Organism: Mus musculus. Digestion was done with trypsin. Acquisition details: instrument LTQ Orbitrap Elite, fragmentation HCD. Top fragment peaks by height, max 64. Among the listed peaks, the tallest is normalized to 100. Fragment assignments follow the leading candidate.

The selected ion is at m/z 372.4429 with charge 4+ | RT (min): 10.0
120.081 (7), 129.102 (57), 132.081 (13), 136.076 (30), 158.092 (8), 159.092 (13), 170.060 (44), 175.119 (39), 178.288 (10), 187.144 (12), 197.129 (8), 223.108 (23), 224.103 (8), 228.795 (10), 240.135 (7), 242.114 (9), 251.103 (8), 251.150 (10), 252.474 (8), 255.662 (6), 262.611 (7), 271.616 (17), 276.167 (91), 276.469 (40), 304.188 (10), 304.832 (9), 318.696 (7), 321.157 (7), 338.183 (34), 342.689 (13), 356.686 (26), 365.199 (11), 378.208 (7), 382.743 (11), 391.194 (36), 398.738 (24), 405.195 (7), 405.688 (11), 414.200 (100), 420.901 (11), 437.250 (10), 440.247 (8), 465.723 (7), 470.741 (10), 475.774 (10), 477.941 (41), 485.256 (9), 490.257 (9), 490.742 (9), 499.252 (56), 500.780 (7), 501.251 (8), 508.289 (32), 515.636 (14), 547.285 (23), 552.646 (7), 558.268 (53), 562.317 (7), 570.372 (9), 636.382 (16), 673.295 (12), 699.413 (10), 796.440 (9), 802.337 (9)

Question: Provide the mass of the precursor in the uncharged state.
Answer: (m/z − 1.00728) × 4 = 1485.742 Da.

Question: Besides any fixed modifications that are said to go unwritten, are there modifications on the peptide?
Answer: Yes, as follows: deamidation on N10.

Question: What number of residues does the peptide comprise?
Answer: 12 amino acid residues.

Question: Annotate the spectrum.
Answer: y1 +R (175.119); y2 +T (276.167); y3 +N(deam) (391.194); y5 +GV (547.285); b5²⁺ (356.686); b6²⁺ +D (414.200); b6³⁺ (276.469); b7²⁺ +L (470.741); b8²⁺ +G (499.252); y1-NH3 (158.092); b6-H2O²⁺ (405.195); b6-NH3²⁺ (405.688); b8-NH3²⁺ (490.742); F immonium (120.081)

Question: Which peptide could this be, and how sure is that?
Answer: RRDFHDLGVN(deam)TR
Posterior probability: 99%

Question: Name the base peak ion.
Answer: That's b6²⁺ at m/z 414.200, in other words the first 6 residues (RRDFHD), charge 2+.

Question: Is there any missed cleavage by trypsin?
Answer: Total missed: 2 (after R1 and R2).

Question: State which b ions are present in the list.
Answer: b5, b6, b7 and b8.

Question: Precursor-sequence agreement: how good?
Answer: The m/z should be 372.4432 in theory, so the error is -0.8 ppm.